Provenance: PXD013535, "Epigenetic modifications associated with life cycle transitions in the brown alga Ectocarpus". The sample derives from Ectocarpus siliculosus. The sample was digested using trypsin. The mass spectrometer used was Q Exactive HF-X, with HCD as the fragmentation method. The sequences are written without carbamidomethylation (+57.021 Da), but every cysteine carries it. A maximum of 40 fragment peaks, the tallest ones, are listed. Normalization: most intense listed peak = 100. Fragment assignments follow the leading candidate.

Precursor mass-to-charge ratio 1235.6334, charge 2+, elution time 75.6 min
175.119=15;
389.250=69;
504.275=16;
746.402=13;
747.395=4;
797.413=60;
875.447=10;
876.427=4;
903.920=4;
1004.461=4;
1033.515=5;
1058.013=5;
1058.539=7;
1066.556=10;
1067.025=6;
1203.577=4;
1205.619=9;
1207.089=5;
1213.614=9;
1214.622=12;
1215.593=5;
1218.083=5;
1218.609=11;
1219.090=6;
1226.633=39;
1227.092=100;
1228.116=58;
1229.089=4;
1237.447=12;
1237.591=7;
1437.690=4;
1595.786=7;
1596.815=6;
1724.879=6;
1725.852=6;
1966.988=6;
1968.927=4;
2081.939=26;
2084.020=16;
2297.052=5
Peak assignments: y1 175.119, y3 389.250, y4 504.275, y6 746.402, y13^2 797.413, y7 875.447, y18^2 1066.556, prec-18^2 1226.633, b17 1966.988
Ranking:
1. [Gln->pyro-Glu]-QQVPLVNDRFSAKEELEDLTR | 90%
Formula: C107H172N30O37
Calculated mass: 2469.2500 Da
Share of listed intensity explained: 39%
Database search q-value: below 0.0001
Precursor neutral mass: 2469.252 Da